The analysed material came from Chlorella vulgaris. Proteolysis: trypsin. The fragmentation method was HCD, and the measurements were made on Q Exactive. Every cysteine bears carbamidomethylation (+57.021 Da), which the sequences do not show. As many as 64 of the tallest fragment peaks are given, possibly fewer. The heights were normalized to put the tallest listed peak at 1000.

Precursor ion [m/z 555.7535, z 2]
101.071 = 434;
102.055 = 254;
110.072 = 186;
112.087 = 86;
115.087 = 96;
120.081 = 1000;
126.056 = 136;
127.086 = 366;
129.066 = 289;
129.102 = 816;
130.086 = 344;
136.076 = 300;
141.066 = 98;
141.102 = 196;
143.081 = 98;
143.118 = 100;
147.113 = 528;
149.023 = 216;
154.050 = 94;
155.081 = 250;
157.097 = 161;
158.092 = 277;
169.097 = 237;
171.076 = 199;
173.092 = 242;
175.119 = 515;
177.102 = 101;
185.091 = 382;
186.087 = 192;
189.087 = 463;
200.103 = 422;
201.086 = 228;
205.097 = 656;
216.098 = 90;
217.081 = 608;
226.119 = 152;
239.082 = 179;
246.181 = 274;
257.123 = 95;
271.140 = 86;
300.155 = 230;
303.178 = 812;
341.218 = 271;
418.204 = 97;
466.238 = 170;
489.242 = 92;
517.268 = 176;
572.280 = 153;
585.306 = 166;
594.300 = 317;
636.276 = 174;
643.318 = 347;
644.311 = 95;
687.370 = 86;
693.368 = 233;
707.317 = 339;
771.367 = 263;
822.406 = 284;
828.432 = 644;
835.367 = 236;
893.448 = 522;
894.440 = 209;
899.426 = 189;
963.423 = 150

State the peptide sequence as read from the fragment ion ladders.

In neutral form, the 2+ precursor at m/z 555.7535 has a mass of 1109.492 Da.

The y series goes from the C-terminus, and its starting value is water plus a proton (19.018):
y1 175.119: +156.101 = R
y2 303.178: +128.059 = Q
y3 418.204: +115.026 = D
y4 489.242: +71.038 = A
y5 636.276: +147.034 = M(+15.99)
y6 707.317: +71.041 = A
y? 835.367: +128.050 = a gap (could be Q, or A + G, in either order)
y? 963.423: +128.056 = a gap (could be Q, or A + G, in either order)
From the last y ion to the whole peptide (MH+): 147.08 = F

The steps fix F<gap 128.056><gap 128.050>AM[+15.9949]ADQR, where a mass stands for residues that they leave open.

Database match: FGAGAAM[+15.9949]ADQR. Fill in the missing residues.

GA accounts for the 128.056 gap (calc. 128.059).
GA accounts for the 128.050 gap (calc. 128.059).
Total: 1109.492 Da calculated, 1109.492 Da from the precursor.

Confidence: 99%
Fragment ions: immonium Q (101.071); immonium R-NH3 (112.087); immonium F (120.081); y1-NH3 (158.092); y1 (175.119); a2 (177.102); GAG internal (186.087); AGA internal (200.103); b2 (205.097); GAGA internal (257.123); AGAA internal (271.140); y2 (303.178); y3 (418.204); y4 (489.242); y5-CH4SO (572.280); y5 (636.276); y6-CH4SO (643.318); y6 (707.317); y8 (835.367); y10 (963.423)